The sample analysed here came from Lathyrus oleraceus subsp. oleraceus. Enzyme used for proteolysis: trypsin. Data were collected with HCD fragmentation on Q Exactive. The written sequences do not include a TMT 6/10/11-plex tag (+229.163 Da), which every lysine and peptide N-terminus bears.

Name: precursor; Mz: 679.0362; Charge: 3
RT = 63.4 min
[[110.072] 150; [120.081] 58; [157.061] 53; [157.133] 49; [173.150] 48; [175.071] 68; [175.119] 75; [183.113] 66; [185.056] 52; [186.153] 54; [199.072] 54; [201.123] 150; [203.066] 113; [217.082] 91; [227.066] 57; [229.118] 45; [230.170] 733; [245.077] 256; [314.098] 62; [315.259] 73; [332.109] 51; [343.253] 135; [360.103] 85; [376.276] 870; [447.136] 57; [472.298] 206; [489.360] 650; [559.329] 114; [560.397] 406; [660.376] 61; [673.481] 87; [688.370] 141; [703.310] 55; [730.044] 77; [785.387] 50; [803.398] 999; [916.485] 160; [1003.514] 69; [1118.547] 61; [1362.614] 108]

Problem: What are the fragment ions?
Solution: 376.276 y1, 489.360 y2, 560.397 y3, 673.481 y4, 343.253 b1, 472.298 b2, 559.329 b3, 688.370 b4, 803.398 b5, 916.485 b6, 1003.514 b7, 1118.547 b8, 1362.614 b10, 785.387 b5-H2O, 315.259 a1, 660.376 a4, 175.071 internal-SD-CO, 183.113 internal-LS-H2O, 185.056 internal-SD-H2O, 199.072 internal-ES-H2O, 201.123 internal-LS, 203.066 internal-SD, 217.082 internal-ES, 227.066 internal-ED-H2O, 229.118 internal-DL, 245.077 internal-ED, 314.098 internal-SED-H2O, 332.109 internal-SED, 360.103 internal-DED, 447.136 internal-SDED, 230.170 tag ion

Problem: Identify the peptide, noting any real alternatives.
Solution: IESEDLSDEDLALK (prob. 99%)

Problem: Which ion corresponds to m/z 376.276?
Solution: Ion y1 is the peak at m/z 376.276: the last residue (K), charge 1+.